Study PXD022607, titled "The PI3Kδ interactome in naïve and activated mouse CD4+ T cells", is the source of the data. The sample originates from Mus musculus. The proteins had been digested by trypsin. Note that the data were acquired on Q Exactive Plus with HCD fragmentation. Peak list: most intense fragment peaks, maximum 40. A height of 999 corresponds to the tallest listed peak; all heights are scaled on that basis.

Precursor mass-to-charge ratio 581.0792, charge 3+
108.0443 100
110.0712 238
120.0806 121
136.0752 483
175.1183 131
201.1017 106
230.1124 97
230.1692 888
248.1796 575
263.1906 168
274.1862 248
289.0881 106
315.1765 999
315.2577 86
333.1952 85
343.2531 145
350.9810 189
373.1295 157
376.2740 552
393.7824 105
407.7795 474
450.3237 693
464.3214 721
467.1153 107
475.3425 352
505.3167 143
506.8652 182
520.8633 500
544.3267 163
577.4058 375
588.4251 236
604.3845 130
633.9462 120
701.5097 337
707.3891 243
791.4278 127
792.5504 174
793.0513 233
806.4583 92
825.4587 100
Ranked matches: {"[TMT6plex]-LK[TMT6plex]NLILLVK[TMT6plex]": "99%"}
Modifications: a TMT 6/10/11-plex tag on the N-terminus, a TMT 6/10/11-plex tag on K2 and a TMT 6/10/11-plex tag on K9
Formula: C75[13C]12H156N15[15N]3O17
Explained intensity: 43%
Cleavages seen: 7 of 8
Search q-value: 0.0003
Protein: 2'-5'-oligoadenylate synthase 3 (Oas3, Q8VI93)
Neutral mass: 1740.216 Da
Fragment ions: 230.1692 = tag ion, 315.2577 = a1, 343.2531 = b1, 376.2740 = y1, 407.7795 = b3²⁺, 464.3214 = b4²⁺, 475.3425 = y2, 520.8633 = b5²⁺, 577.4058 = b6²⁺, 588.4251 = y3, 633.9462 = b7²⁺, 701.5097 = y4